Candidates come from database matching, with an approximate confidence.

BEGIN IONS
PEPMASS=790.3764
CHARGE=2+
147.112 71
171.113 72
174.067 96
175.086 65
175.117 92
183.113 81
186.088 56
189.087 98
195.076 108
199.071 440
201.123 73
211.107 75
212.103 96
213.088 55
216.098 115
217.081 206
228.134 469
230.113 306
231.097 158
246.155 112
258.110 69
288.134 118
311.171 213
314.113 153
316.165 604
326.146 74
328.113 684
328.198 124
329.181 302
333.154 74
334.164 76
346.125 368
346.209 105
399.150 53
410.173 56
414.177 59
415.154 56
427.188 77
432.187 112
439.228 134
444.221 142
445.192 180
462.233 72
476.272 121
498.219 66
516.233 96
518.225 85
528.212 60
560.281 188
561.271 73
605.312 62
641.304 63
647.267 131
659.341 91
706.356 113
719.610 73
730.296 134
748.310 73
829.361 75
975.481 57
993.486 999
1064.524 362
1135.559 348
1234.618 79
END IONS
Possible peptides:
#1 DTEVAAPW[+3.9949]TEETVK (prob. 0.90)
PTMs: oxidation to kynurenine on W8
Molecular formula: C68H106N16O27
Calculated monoisotopic mass: 1578.7413 Da
Cleavages seen: 9 of 13
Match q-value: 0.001
From protein: Symplekin (SYMPK, Q92797)
Residues: 775-788
Taxon: Homo sapiens
Precursor neutral mass: 1578.738 Da
Order not shown by the fragments: D1-T2, P7-W8, E11-V13
Matched peaks:
- y8, 993.49
- b3-18, 328.11
- b2-18, 199.07
- b3, 346.13
- y9, 1064.52
- y10, 1135.56
- b2, 217.08
- b4, 445.19
- TE internal, 231.10
- PW[+3.9949]TEE internal, 647.27
- y4, 476.27
- PW[+3.9949] internal, 288.13
- y6, 706.36
- a2, 189.09
- b5, 516.23
- PW[+3.9949]TE internal, 518.23
- TV-18 internal, 183.11
- y11, 1234.62
- b4-18, 427.19
- TV internal, 201.12
- PW[+3.9949]TEET internal, 748.31
- VA internal, 171.11
- y1, 147.11
- b5-18, 498.22
- y5, 605.31
- y8-18, 975.48
- TE-18 internal, 213.09

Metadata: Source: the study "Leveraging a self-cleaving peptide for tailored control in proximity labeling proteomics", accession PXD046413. The analysed material came from Homo sapiens. Sample conditions: material: cells; extract: streptavidin pull-down of biotinylated proteins. Cleaved with trypsin. Source instrument: Q Exactive HF. Fragments with a clear isotope pattern were recalculated as singly charged ions.